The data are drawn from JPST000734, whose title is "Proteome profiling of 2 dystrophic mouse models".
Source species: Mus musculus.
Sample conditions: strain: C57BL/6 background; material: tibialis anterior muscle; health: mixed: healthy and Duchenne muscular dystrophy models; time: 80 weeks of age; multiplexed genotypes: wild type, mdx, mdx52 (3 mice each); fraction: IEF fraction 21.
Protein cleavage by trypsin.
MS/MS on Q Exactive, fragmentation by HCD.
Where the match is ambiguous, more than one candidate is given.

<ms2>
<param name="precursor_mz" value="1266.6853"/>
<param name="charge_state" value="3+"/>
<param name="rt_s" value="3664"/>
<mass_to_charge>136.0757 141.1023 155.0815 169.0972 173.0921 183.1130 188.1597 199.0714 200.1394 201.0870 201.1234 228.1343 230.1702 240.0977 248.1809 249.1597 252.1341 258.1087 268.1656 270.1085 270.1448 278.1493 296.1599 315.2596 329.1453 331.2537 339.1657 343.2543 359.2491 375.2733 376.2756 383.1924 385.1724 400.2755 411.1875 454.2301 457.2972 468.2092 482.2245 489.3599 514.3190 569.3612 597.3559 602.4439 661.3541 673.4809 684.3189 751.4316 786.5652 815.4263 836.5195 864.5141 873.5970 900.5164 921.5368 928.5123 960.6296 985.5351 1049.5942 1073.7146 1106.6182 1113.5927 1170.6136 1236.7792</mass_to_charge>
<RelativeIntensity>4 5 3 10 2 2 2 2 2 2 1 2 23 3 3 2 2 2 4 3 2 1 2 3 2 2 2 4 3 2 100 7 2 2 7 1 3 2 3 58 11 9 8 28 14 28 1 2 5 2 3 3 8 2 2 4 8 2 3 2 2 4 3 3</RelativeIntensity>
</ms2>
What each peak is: 376.28 y1, 489.36 y2, 602.44 y3, 673.48 y4, 786.57 y5, 873.60 y6, 960.63 y7, 1073.71 y8, 1236.78 y9, 343.25 b1, 400.28 b2, 457.30 b3, 514.32 b4, 661.35 b5, 815.43 b7, 928.51 b8, 985.54 b9, 1113.59 b10, 1170.61 b11, 359.25 y1-NH3, 597.36 b5-CH4SO, 751.43 b7-CH4SO, 864.51 b8-CH4SO, 921.54 b9-CH4SO, 1049.59 b10-CH4SO, 1106.62 b11-CH4SO, 315.26 a1, 900.52 a8, 141.10 internal AP-CO, 155.08 internal PG, 169.10 internal AP, 173.09 internal TA, 183.11 internal IS-H2O, 200.14 internal QV-CO, 201.09 internal AE, 201.12 internal IS, 228.13 internal QV, 240.10 internal EQ-H2O, 252.13 internal GPP, 258.11 internal EQ, 268.17 internal PGL, 278.15 internal PPT-H2O, 296.16 internal PPT, 329.15 internal AEQ, 383.19 internal PAVD, 385.17 internal PTDA, 411.19 internal PPTD, 482.22 internal PPTDA, 136.08 imm Y, 230.17 tag ion
Putative IDs:
* (tmt)-LGGGM(ox)PGLGQGPPTDAPAVDTAEQVYISSLALLK(tmt) 99%
Modifications: a TMT 6/10/11-plex tag on the N-terminus, oxidation on M5 and a TMT 6/10/11-plex tag on K34; Chemical formula: C163[13C]8H279N39[15N]2O53S; Calculated monoisotopic mass: 3797.0327 Da; Precursor error: +0.4 ppm; Bond coverage: 19 of 33; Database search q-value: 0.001; Source protein: 26S proteasome non-ATPase regulatory subunit 14 (Psmd14, O35593); Residues: 7-40